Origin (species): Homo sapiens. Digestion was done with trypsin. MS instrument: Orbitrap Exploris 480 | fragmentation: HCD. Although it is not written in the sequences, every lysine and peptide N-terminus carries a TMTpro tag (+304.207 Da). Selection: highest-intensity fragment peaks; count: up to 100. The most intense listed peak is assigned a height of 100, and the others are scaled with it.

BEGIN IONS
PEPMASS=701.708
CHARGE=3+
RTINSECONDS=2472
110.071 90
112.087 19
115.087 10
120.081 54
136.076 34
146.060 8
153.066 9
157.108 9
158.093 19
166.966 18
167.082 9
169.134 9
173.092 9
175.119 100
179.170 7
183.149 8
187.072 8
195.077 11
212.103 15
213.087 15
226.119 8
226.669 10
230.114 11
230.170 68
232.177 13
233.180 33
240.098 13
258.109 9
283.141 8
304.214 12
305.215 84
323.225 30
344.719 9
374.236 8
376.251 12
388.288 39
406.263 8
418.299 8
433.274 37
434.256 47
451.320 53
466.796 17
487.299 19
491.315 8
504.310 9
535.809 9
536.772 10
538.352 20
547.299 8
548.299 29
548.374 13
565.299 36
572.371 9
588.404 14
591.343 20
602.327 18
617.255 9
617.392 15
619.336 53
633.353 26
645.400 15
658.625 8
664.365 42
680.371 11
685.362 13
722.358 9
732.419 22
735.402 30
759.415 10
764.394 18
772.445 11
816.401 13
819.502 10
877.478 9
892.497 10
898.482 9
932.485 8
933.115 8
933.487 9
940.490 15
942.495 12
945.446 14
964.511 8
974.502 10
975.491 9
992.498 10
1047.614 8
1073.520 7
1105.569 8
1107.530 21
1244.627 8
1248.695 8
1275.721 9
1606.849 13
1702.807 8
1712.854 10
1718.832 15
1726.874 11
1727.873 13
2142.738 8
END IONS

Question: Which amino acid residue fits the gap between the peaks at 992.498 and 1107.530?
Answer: That is a gap of 115.032, so it matches aspartate (D) (residue mass 115.027).

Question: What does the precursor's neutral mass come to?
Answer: 2102.102 Da. Working: subtract the proton mass 1.00728 from the m/z, then multiply by 3.

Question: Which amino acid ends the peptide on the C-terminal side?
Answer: Arginine [R].

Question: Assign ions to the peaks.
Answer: {"y1": 175.119, "y2 2+": 304.214, "b1": 433.274, "b2": 504.310, "b3": 633.353, "b4": 764.394, "b5": 877.478, "b6": 992.498, "b7": 1107.530, "y1-H2O": 157.108, "y1-NH3": 158.093, "y4-CH4SO": 819.502, "y6-CH4SO": 1047.614, "y6-H2O 2+": 547.299, "y8-CH4SO": 1275.721, "y11-CH4SO": 1606.849, "b6-H2O": 974.502, "a6": 964.511, "parent-CH4SO 3+": 680.371, "imm R-NH3": 112.087, "whole tag": 305.215}

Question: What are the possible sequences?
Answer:
  QAEMLDDLM[+15.9949]EKR (confidence 0.99)

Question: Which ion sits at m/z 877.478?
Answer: The ion b5 gives the peak at m/z 877.478; it corresponds to the first 5 residues (QAEML), charge 1+.

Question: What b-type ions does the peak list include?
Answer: b1, b2, b3, b4, b5, b6 and b7.